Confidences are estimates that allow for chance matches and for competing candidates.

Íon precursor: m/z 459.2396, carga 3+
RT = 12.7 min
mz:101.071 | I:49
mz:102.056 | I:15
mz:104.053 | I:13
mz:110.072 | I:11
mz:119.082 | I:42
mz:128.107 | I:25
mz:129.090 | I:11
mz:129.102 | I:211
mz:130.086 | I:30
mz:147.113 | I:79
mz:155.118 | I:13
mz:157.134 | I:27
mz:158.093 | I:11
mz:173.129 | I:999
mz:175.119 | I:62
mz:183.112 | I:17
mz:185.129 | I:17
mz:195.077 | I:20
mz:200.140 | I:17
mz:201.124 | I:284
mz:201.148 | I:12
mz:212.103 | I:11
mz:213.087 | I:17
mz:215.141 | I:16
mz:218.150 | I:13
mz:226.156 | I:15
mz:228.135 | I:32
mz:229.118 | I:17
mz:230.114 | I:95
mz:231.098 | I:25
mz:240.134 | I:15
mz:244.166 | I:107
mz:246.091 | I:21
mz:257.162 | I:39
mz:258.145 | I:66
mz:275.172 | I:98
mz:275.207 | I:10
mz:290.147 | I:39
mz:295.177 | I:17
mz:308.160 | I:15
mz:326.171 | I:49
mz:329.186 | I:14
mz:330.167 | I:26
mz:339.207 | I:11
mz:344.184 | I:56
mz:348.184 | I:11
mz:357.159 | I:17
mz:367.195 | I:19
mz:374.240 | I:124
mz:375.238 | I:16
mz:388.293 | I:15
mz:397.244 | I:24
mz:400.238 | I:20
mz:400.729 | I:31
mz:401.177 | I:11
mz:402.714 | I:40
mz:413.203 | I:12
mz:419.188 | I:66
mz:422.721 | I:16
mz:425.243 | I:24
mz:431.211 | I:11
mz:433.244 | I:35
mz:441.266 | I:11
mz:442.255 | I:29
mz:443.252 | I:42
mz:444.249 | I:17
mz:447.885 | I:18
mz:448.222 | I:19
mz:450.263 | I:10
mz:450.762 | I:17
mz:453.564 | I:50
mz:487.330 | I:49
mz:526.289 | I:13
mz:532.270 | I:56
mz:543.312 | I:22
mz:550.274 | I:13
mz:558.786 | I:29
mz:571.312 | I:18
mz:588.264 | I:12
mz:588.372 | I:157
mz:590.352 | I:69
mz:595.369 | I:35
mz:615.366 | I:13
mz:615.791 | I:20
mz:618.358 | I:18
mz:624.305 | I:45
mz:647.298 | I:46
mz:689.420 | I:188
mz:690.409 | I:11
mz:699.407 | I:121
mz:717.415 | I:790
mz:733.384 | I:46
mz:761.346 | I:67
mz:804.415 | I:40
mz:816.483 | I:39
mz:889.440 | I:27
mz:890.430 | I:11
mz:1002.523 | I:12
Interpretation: KMNLKNDLEDR
Probability correct: 90%
Mods: none
Molecular formula: C56H98N18O20S
Calculated monoisotopic mass: 1374.6925 Da
Mass error: +3.2 ppm
Bonds covered: 10 of 10
Source protein: Uncharacterized protein (MMP0950, Q6LYP0)
Location: 292-302
Species: Methanococcus maripaludis
Measured neutral mass: 1374.697 Da
Order not fixed by the main ion series: none
Assignments:
- 175.119: y1
- 290.147: y2
- 419.188: y3
- 532.270: y4
- 647.298: y5
- 761.346: y6
- 889.440: y7
- 1002.523: y8
- 558.786: y9++
- 624.305: y10++
- 615.366: b5
- 422.721: b7++
- 158.093: y1-NH3
- 401.177: y3-H2O
- 550.274: y9-NH3++
- 615.791: y10-NH3++
- 357.159: b3-NH3
- 453.564: precursor-NH3+++
- 102.056: imm(E)
- 104.053: imm(M)

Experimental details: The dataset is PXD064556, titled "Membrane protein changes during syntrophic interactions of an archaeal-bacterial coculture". The study covers Nitratidesulfovibrio vulgaris str. Hildenborough and Methanococcus maripaludis S2. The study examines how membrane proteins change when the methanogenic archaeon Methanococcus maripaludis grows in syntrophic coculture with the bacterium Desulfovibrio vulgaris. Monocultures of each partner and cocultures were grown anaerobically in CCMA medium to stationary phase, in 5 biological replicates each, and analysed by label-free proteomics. Sample conditions: treatment: monoculture; material: whole cells; medium: CCMA medium, anaerobic, 37 °C; time: stationary phase. The digest was prepared with trypsin. Spectra were recorded on Orbitrap Exploris 480 using HCD fragmentation.